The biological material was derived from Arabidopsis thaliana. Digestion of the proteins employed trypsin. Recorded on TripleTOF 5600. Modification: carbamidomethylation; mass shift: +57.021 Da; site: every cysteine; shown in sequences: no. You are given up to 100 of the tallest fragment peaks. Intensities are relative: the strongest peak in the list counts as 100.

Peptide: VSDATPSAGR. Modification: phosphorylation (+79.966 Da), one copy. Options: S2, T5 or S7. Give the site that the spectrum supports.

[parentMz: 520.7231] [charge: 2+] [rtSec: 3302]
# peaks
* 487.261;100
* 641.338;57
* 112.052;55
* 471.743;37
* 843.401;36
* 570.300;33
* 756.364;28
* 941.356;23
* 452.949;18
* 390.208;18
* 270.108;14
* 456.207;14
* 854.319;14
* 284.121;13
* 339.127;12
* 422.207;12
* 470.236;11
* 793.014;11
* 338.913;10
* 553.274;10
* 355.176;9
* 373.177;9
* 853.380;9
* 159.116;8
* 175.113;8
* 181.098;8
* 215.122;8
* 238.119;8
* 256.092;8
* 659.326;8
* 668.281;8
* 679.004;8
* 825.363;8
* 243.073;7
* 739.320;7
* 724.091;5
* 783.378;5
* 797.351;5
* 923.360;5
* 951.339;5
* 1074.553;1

Result: site T5, VSDAT[Phospho]PSAGR. y4+ at 390.208 and y5+ at 487.261 can be matched with the modification on T5, but not with it on S7. Fits T5, not S2: y6+ at 668.281 and y7+ at 739.320.

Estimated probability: 99%
Annotated peaks: [(284.121, "b3-H2O+"), (373.177, "b4+"), (390.208, "y4+"), (422.207, "y9-H3PO4++"), (456.207, "b5-H3PO4+"), (470.236, "y5-NH3+"), (471.743, "p-H3PO4++"), (487.261, "y5+"), (570.300, "y6-H3PO4+"), (641.338, "y7-H3PO4+"), (668.281, "y6+"), (739.320, "y7+"), (756.364, "y8-H3PO4+"), (843.401, "y9-H3PO4+"), (923.360, "y9-H2O+"), (941.356, "y9+")]